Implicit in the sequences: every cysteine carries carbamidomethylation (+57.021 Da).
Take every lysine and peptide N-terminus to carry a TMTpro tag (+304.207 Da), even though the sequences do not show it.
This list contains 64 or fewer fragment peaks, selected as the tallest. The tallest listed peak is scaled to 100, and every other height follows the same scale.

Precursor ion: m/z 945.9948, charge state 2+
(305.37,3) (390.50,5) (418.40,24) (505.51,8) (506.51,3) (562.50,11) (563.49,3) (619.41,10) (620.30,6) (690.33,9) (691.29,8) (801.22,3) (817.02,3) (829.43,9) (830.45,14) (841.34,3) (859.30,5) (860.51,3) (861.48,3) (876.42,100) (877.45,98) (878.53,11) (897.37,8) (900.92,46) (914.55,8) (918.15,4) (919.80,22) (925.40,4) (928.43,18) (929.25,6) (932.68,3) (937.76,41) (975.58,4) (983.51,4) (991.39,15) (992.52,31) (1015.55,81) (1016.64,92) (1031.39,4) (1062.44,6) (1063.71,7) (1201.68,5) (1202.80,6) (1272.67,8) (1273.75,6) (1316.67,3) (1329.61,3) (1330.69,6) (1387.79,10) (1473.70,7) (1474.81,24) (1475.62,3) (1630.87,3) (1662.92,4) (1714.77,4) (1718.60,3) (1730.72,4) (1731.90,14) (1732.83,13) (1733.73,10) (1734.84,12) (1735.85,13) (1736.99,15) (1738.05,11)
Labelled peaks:
a1+	390.50
b1+	418.40
b2+	505.51
b2+ iso1	506.51
b3+	562.50
b3+ iso1	563.49
b4+	619.41
y6+	690.33
b6+	829.43
y8+	876.42
y9+	991.39
b8+	1015.55
y10+	1062.44
b10+	1201.68
y12+	1272.67
y12+ iso1	1273.75
y13+	1329.61
y15+	1473.70
Putative peptide: LSGGPLAN(deam)GENSNLSR, 0.99
Formula: C72[13C]7H132N22[15N]2O29
Calculated mass: 1889.9768 Da
Error: -0.9 ppm
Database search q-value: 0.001
Taxon: Homo sapiens
Residues whose order the peaks leave open: P5-L6, G9-E10, N11-R16

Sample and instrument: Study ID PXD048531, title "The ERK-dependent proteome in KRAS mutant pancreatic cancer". The sample was sourced from Homo sapiens. The sample: material: cultured cells; health: pancreatic ductal adenocarcinoma (KRAS mutant); extract: total peptides (global proteome); multiplexed conditions: SCH772984 1 uM vs vehicle (DMSO), 1 h and 24 h; fraction: 16. Proteolytic enzyme: trypsin. Fragment spectra were generated by CID and measured on Orbitrap Fusion Lumos. Fragment tolerance: 0.5 m/z.